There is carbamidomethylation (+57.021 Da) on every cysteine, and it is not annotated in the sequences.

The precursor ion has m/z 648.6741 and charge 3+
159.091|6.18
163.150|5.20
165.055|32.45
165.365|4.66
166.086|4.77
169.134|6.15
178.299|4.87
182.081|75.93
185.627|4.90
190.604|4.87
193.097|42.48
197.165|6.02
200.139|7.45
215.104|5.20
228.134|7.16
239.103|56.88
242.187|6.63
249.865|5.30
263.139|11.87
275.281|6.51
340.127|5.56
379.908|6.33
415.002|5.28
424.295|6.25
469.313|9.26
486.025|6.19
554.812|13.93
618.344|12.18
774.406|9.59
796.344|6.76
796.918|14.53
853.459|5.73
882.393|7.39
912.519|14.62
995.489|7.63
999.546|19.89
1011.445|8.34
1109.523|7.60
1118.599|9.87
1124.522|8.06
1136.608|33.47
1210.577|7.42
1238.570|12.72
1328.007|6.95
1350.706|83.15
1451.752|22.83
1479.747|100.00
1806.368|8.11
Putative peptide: KININTIDSHVDEILGY
Probability correct: 99%
Close rivals: none found
Residues the ladder does not order: K1-I2, N3-I4, N5-D8
Fragment annotation: 182.081 is y1, 200.139 is int(IN-CO), 215.104 is int(VD), 228.134 is int(IN), 239.103 is y2, 242.187 is b2, 340.127 is int(DSH), 469.313 is b4, 618.344 is b11(2+), 796.918 is b14(2+), 853.459 is b15(2+), 912.519 is b8, 999.546 is b9, 1118.599 is b10-H2O, 1136.608 is b10, 1350.706 is b12, 1451.752 is a13, 1479.747 is b13

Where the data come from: Derived from Caenorhabditis elegans. The sample: strain: syp-4::ha(ie29); gfp::cosa-1(meIs8); genotype: HA-tagged SYP-4, GFP-tagged COSA-1; material: meiotic nuclei from germline; time: young adult (48 hours after L1); medium: peptone-enriched nematode growth medium with E. coli OP50; treatment: bait: anti-HA antibody (SYP-4::HA); extract: anti-HA immunoprecipitation, in-gel digestion. Peptides were generated by digestion with chymotrypsin.